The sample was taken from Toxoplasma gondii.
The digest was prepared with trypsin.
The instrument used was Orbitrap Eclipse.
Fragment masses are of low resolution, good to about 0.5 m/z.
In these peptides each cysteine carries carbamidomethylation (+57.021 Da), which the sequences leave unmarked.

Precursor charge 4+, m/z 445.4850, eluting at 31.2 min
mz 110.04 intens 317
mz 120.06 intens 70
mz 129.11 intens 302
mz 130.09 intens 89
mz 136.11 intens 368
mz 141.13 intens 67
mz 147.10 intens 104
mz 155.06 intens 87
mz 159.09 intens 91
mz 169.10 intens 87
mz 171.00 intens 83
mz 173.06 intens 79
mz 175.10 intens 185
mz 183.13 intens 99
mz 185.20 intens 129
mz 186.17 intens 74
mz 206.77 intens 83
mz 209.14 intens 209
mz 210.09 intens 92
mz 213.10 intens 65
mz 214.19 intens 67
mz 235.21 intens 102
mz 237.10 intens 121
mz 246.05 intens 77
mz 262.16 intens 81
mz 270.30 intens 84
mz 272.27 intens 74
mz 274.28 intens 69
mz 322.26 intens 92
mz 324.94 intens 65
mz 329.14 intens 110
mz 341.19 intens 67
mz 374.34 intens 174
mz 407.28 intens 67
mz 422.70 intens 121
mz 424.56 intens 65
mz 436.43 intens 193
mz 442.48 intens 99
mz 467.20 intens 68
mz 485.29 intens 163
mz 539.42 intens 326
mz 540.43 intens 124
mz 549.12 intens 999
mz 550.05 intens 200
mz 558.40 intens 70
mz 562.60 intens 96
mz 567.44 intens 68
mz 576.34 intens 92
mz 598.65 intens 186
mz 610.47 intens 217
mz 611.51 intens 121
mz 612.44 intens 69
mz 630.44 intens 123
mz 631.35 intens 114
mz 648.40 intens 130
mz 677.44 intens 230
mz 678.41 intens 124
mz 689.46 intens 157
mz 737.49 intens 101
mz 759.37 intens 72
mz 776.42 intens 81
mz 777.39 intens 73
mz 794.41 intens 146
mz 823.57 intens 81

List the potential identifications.
EGGLKYEASPHAPLGPR - very high

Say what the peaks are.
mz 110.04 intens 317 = immonium H
mz 120.06 intens 70 = unassigned
mz 129.11 intens 302 = unassigned
mz 130.09 intens 89 = unassigned
mz 136.11 intens 368 = immonium Y
mz 141.13 intens 67 = unassigned
mz 147.10 intens 104 = unassigned
mz 155.06 intens 87 = unassigned
mz 159.09 intens 91 = a2
mz 169.10 intens 87 = b2-H2O
mz 171.00 intens 83 = unassigned
mz 173.06 intens 79 = unassigned
mz 175.10 intens 185 = y1
mz 183.13 intens 99 = unassigned
mz 185.20 intens 129 = unassigned
mz 186.17 intens 74 = unassigned
mz 206.77 intens 83 = unassigned
mz 209.14 intens 209 = unassigned
mz 210.09 intens 92 = unassigned
mz 213.10 intens 65 = unassigned
mz 214.19 intens 67 = unassigned
mz 235.21 intens 102 = unassigned
mz 237.10 intens 121 = unassigned
mz 246.05 intens 77 = unassigned
mz 262.16 intens 81 = unassigned
mz 270.30 intens 84 = y5++
mz 272.27 intens 74 = y2
mz 274.28 intens 69 = unassigned
mz 322.26 intens 92 = unassigned
mz 324.94 intens 65 = b6++
mz 329.14 intens 110 = unassigned
mz 341.19 intens 67 = unassigned
mz 374.34 intens 174 = y7++
mz 407.28 intens 67 = unassigned
mz 422.70 intens 121 = unassigned
mz 424.56 intens 65 = unassigned
mz 436.43 intens 193 = unassigned
mz 442.48 intens 99 = y4
mz 467.20 intens 68 = unassigned
mz 485.29 intens 163 = b5
mz 539.42 intens 326 = y5
mz 540.43 intens 124 = y5 isotope
mz 549.12 intens 999 = unassigned
mz 550.05 intens 200 = unassigned
mz 558.40 intens 70 = unassigned
mz 562.60 intens 96 = unassigned
mz 567.44 intens 68 = unassigned
mz 576.34 intens 92 = b11-H2O++
mz 598.65 intens 186 = unassigned
mz 610.47 intens 217 = y6
mz 611.51 intens 121 = unassigned
mz 612.44 intens 69 = unassigned
mz 630.44 intens 123 = unassigned
mz 631.35 intens 114 = unassigned
mz 648.40 intens 130 = b6
mz 677.44 intens 230 = unassigned
mz 678.41 intens 124 = unassigned
mz 689.46 intens 157 = unassigned
mz 737.49 intens 101 = unassigned
mz 759.37 intens 72 = unassigned
mz 776.42 intens 81 = unassigned
mz 777.39 intens 73 = unassigned
mz 794.41 intens 146 = unassigned
mz 823.57 intens 81 = unassigned

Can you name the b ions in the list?
b5 and b6.